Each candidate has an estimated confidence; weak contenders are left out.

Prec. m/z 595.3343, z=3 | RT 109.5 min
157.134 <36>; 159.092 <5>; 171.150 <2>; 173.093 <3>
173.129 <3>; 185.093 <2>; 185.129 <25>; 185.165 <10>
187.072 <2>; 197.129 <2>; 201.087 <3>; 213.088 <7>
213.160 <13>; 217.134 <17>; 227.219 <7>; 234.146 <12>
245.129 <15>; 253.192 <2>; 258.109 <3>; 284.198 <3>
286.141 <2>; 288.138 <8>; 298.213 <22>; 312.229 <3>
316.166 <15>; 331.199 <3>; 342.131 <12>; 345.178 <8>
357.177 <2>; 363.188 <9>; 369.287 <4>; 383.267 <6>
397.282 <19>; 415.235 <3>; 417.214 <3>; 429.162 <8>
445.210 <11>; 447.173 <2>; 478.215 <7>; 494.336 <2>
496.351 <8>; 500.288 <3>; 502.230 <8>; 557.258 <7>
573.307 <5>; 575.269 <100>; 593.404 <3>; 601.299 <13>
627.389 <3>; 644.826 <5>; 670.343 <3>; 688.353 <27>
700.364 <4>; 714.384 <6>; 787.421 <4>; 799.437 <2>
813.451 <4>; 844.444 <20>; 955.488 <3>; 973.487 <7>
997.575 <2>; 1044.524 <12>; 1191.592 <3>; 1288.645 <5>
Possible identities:
1) ALIVVPFAEGVIPDESK, probability 0.99
Modifications: none
Formula: C83H134N18O25
Calculated mass: 1782.9768 Da
Error: +2.4 ppm
Cleavages seen: 14 of 16
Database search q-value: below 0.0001
From protein: Serine/arginine-rich splicing factor 11 (srsf11, Q803U8)
Position in protein: 78-94
Assignments: 575.27 y5+ | 157.13 a2+ | 688.35 y6+ | 185.13 b2+ | 298.21 b3+ | 844.44 y8+ | 397.28 b4+ | 217.13 internal PF-CO | 316.17 internal PFA | 245.13 internal PF | 213.16 internal IV | 601.30 internal PFAEGV | 342.13 internal PDE | 1044.52 y10+ | 234.15 y2+ | 445.21 internal PFAE | 185.17 internal IV-CO | 363.19 y3+ | 345.18 y3-H2O+ | 502.23 internal PFAEG | 496.35 b5+ | 288.14 y5++ | 429.16 internal PDES | 213.09 internal PD | 557.26 y5-H2O+ | 478.22 y4+ | 973.49 y9+ | 644.83 y12++ | 1288.65 y12+ | 787.42 y7+ | 369.29 a4+ | 201.09 internal AE | 312.23 internal IVV | 1191.59 y11+ | 258.11 internal AEG | 173.09 y3-H2O++ | 415.24 internal VPFA | 670.34 y6-H2O+ | 593.40 b6+ | 197.13 internal VP | 286.14 internal EGV | 187.07 internal EG | 357.18 internal AEGV | 997.58 b10+ | 185.09 internal PD-CO

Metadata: The sample was taken from Danio rerio. The digesting enzyme was trypsin. Fragmented using HCD.